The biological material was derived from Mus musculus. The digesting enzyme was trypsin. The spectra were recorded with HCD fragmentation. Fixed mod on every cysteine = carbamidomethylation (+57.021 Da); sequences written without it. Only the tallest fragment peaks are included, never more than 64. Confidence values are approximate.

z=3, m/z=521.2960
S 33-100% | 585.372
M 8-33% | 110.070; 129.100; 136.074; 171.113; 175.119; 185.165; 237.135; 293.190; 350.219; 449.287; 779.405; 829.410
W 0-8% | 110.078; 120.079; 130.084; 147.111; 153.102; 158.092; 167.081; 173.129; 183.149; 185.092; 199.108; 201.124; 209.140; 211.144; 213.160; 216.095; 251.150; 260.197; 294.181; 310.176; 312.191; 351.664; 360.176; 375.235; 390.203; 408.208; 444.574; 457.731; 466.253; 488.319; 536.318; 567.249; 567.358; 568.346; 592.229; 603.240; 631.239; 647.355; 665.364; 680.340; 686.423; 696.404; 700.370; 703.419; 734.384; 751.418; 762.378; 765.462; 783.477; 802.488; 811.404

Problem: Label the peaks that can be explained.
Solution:
175.119: y1
375.235: y3
488.319: y4
585.372: y5
293.190: y5++
686.423: y6
783.477: y7
213.160: b2
350.219: b3
449.287: b4
536.318: b5
665.364: b6
779.405: b7
390.203: b7++
158.092: y1-NH3
567.358: y5-H2O
568.346: y5-NH3
765.462: y7-H2O
647.355: b6-H2O
762.378: b7-NH3
185.165: a2
171.113: int. PT-CO
173.129: int. TV-CO
183.149: int. PL-CO
199.108: int. PT
201.124: int. TV
209.140: int. HV-CO
211.144: int. PL
237.135: int. HV
251.150: int. LH
294.181: int. TPL-H2O
312.191: int. TPL
110.070: Imm-H

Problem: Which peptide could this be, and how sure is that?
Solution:
* VLHVSENPTPLTVR, probability 99%

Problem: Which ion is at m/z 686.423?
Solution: m/z 686.423 corresponds to y6, i.e. the last 6 residues (TPLTVR), charge 1+.

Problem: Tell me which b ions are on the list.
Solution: b2, b3, b4, b5, b6 and b7.